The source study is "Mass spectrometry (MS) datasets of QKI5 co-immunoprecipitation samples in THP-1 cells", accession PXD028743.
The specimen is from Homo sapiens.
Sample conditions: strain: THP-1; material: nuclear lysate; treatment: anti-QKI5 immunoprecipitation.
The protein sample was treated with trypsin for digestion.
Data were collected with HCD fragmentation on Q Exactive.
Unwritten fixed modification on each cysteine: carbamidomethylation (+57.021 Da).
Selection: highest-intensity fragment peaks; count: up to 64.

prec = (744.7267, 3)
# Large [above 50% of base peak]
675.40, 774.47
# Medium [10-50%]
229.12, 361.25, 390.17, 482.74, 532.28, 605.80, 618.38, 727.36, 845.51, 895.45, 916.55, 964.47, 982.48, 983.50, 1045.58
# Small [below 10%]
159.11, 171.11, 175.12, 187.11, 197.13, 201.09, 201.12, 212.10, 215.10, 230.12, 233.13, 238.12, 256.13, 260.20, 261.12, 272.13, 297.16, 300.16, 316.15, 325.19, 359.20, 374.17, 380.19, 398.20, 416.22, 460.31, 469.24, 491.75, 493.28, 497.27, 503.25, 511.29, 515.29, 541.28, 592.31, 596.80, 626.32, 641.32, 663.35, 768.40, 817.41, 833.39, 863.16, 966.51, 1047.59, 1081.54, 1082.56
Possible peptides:
* [Delta:H(2)C(2)]-AFELTQTPSSVEAAVGGTVTIK	fairly confident, 85%
Modifications: an acetaldehyde adduct on the N-terminus; Calculated monoisotopic mass: 2231.1685 Da; Precursor error: -4.6 ppm; Matched intensity: 52%; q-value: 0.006; Precursor neutral mass: 2231.158 Da; Stretches of unproven order: A1-E3, L4-T7, P8-V11, G17-T18, I21-K22
Identified fragments: 675.40 = y7 | 774.47 = y8 | 845.51 = y9 | 916.55 = y10 | 618.38 = y6 | 1045.58 = y11 | 361.25 = y3 | 229.12 = int. VE | 201.12 = int. TV | 187.11 = int. SV | 817.41 = b7 | 260.20 = y2 | 316.15 = int. SVE | 159.11 = int. SV-CO | 300.16 = int. VEA | 460.31 = y4 | 272.13 = int. PSS | 230.12 = int. TQ | 201.09 = int. EA | 374.17 = b3 | 171.11 = int. AV | 212.10 = int. TQ-H2O